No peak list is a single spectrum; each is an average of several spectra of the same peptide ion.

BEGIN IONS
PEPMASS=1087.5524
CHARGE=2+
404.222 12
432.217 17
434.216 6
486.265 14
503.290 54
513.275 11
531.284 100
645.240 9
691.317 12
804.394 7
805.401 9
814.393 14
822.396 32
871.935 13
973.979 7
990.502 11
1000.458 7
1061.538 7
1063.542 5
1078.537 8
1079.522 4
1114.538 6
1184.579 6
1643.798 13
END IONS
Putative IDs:
#1 GGLGFVPDAGELASVLADATGEK, probability 90%
Theoretical neutral mass: 2173.0903 Da | Intensity explained: 88% | Cleavages seen: 10 of 22 | Stretches of unproven order: G1-L3, G4-F5, P7-A9, G10-E11, S14-V15, A17-A19, T20-K23
Annotation:
531.28	b6
503.29	a6
822.40	y17++
432.22	b5
814.39	b9
871.94	y18++
1643.80	y17
404.22	a5
691.32	y7
990.50	y10
513.28	b6-H2O
1078.54	precursor-H2O++
973.98	y20++
1061.54	y11
804.39	y8
1000.46	b11
1184.58	b13
434.22	y4

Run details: Sample source (organism): Zea mays. Fragmentation was carried out by CID.